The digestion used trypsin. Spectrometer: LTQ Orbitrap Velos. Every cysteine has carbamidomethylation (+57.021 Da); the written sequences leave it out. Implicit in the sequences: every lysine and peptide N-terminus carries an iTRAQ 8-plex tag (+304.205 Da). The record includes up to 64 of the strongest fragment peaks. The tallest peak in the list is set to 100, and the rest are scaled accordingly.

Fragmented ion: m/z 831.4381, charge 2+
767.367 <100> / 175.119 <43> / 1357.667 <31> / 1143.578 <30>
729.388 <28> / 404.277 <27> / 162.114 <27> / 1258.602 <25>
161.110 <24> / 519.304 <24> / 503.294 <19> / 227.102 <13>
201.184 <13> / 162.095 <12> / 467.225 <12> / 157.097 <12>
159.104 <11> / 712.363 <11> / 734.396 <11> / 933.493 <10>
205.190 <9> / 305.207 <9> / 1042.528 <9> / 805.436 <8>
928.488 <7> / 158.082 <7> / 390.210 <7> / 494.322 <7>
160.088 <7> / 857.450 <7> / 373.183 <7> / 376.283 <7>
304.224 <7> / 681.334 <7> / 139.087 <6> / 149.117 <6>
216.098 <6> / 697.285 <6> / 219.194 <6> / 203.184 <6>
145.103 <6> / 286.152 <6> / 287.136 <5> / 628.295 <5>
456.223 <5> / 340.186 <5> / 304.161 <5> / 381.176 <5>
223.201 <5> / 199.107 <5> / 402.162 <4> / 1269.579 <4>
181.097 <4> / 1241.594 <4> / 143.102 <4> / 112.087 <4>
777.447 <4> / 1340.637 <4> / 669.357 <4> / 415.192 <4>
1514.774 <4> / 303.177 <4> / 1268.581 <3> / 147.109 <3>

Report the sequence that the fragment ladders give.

Precursor (2+) at m/z 831.4381: neutral mass 1660.862 Da.

y ladder (C-terminus first), start = water + proton (19.018):
y1 175.119: +156.101 = R
y2 303.177: +128.058 = Q
y3 390.210: +87.033 = S
y4 503.294: +113.084 = L/I
y6 729.388: +226.094 = perhaps E + P (order unknown)
y7 857.450: +128.062 = Q
y8 928.488: +71.038 = A
y9 1042.528: +114.040 = N
y10 1143.578: +101.050 = T
y11 1258.602: +115.024 = D
Final y -> MH+: 403.27 = V with the terminal +304.21

The b-ion series, read from the N-terminus, with a start of 1.007 (one proton):
b1 404.277: +403.270 = V with the terminal +304.21
b2 519.304: +115.027 = D
b4 734.396: +215.092 = perhaps N + T, or Q + S (order unknown)
b5 805.436: +71.040 = A
b6 933.493: +128.057 = Q

So far the sequence reads VDTNAQ[226.094 Da]LSQR, with masses in place of the unread parts. Leu and Ile weigh the same, so both are written L.

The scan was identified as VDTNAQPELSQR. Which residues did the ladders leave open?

PE accounts for the 226.094 gap (calc. 226.095).
Calculated mass 1660.869 Da; observed 1660.862 Da.

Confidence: 99%
Explained peaks:
112.087 → imm R-NH3
175.119 → y1
199.107 → internal-PE-CO
216.098 → internal-TN
227.102 → internal-PE
286.152 → y2-NH3
287.136 → internal-TNA
303.177 → y2
340.186 → internal-PEL
373.183 → y3-NH3
376.283 → a1
390.210 → y3
402.162 → internal-DTNA
404.277 → b1
415.192 → internal-TNAQ
503.294 → y4
519.304 → b2
712.363 → y6-NH3
729.388 → y6
734.396 → b4
805.436 → b5
857.450 → y7
928.488 → y8
933.493 → b6
1042.528 → y9
1143.578 → y10
1258.602 → y11